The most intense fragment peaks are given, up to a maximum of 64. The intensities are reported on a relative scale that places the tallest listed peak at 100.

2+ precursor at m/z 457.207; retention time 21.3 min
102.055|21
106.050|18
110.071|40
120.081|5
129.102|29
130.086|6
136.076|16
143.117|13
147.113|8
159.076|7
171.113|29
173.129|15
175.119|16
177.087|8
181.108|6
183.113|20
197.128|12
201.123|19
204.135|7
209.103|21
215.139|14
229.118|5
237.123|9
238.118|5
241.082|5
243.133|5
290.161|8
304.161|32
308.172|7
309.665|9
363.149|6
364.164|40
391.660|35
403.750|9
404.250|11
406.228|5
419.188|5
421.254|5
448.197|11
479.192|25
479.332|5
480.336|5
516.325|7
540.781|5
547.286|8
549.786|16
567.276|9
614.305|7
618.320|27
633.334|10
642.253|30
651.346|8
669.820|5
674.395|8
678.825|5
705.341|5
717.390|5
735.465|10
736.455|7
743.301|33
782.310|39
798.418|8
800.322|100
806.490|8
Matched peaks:
y_1 +K: 147.11
y_2 +G: 204.14
y_3 +C(cam): 364.16
y_4 +D: 479.19
y_5 +Y: 642.25
y_6 +T: 743.30
y_7 +G: 800.32
b_2 +IG: 171.11
y_1-H2O: 129.10
y_1-NH3: 130.09
y_6-H2O(2+): 363.15
y_7-H2O: 782.31
y_7-H2O(2+): 391.66
a_2: 143.12
precursor-H2O(2+): 448.20
internal-GT: 159.08
immonium Y: 136.08
Proposed sequence: IGTYDC(cam)GK (firm)
Modified residues: carbamidomethylation on C6 | Chemical formula: C38H60N10O14S | Share of listed intensity explained: 46% | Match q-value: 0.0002 | Source protein: Eukaryotic translation initiation factor 3 subunit I (BN1205_083580, B9PTM0) | Position in protein: 45-52 | Observed mass: 912.399 Da | Residues the ladder does not order: none

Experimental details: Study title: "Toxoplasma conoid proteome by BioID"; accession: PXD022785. The sample material stems from Toxoplasma gondii RH. The sample: strain: RH Δku80 TATi; material: tachyzoites; treatment: biotin; dose: 150 µM; time: 24 h; medium: ED1 medium in human foreskin fibroblasts; extract: streptavidin pulldown. The protease used was trypsin. Note that the instrument was Q Exactive.